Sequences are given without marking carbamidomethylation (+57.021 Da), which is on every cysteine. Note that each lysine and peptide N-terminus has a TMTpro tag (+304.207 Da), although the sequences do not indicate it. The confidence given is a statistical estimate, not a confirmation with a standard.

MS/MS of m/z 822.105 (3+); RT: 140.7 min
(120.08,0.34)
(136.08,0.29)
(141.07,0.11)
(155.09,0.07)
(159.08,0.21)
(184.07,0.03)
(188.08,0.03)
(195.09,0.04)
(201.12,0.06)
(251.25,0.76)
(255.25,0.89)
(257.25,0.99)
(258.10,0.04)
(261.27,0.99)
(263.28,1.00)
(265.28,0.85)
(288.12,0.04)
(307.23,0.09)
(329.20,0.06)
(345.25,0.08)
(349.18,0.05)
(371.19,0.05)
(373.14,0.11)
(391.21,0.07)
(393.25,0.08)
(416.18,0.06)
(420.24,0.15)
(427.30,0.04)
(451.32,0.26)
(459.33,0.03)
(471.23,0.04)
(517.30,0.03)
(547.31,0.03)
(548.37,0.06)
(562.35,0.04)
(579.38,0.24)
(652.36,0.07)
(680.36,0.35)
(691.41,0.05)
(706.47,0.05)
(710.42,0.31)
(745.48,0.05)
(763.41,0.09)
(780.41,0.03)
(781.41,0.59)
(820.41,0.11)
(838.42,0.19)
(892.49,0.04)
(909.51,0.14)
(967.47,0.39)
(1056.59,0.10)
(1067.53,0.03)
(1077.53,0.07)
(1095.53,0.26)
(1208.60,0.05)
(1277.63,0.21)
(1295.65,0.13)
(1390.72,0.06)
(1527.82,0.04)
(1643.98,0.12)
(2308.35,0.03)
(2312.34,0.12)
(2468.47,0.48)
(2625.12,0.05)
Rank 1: DPYTGEQISLFQAMQK (near certain)
Modifications: only the fixed ones; Bond coverage: 14 of 15; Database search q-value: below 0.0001
Peak identities:
(120.08,0.34) [F immonium]
(136.08,0.29) [Y immonium]
(141.07,0.11) [unknown]
(155.09,0.07) [unknown]
(159.08,0.21) [unknown]
(184.07,0.03) [unknown]
(188.08,0.03) [unknown]
(195.09,0.04) [unknown]
(201.12,0.06) [unknown]
(251.25,0.76) [unknown]
(255.25,0.89) [unknown]
(257.25,0.99) [unknown]
(258.10,0.04) [unknown]
(261.27,0.99) [unknown]
(263.28,1.00) [unknown]
(265.28,0.85) [unknown]
(288.12,0.04) [int TGE]
(307.23,0.09) [unknown]
(329.20,0.06) [unknown]
(345.25,0.08) [unknown]
(349.18,0.05) [unknown]
(371.19,0.05) [int EQI]
(373.14,0.11) [unknown]
(391.21,0.07) [unknown]
(393.25,0.08) [unknown]
(416.18,0.06) [unknown]
(420.24,0.15) [b1]
(427.30,0.04) [unknown]
(451.32,0.26) [y1]
(459.33,0.03) [unknown]
(471.23,0.04) [unknown]
(517.30,0.03) [b2]
(547.31,0.03) [unknown]
(548.37,0.06) [unknown]
(562.35,0.04) [y2-NH3]
(579.38,0.24) [y2]
(652.36,0.07) [a3]
(680.36,0.35) [b3]
(691.41,0.05) [unknown]
(706.47,0.05) [unknown]
(710.42,0.31) [y3]
(745.48,0.05) [unknown]
(763.41,0.09) [unknown]
(780.41,0.03) [unknown]
(781.41,0.59) [b4]
(820.41,0.11) [b5-H2O]
(838.42,0.19) [b5]
(892.49,0.04) [y5-NH3]
(909.51,0.14) [y5]
(967.47,0.39) [b6]
(1056.59,0.10) [y6]
(1067.53,0.03) [a7]
(1077.53,0.07) [unknown]
(1095.53,0.26) [b7]
(1208.60,0.05) [b8]
(1277.63,0.21) [b9-H2O]
(1295.65,0.13) [b9]
(1390.72,0.06) [b10-H2O]
(1527.82,0.04) [unknown]
(1643.98,0.12) [unknown]
(2308.35,0.03) [unknown]
(2312.34,0.12) [unknown]
(2468.47,0.48) [unknown]
(2625.12,0.05) [unknown]

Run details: Taxon: Cricetulus griseus. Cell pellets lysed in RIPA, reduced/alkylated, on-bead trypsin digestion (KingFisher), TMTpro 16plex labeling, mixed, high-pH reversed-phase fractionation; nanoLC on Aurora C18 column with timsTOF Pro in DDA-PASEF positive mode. Conditions of this sample: run type: fraction series; strain: CHO-K1 GS; material: cells; extract: tryptic peptides, high pH reversed-phase fraction; fraction: fraction 3. Proteins were proteolysed with trypsin. The peptides were measured on timsTOF Pro.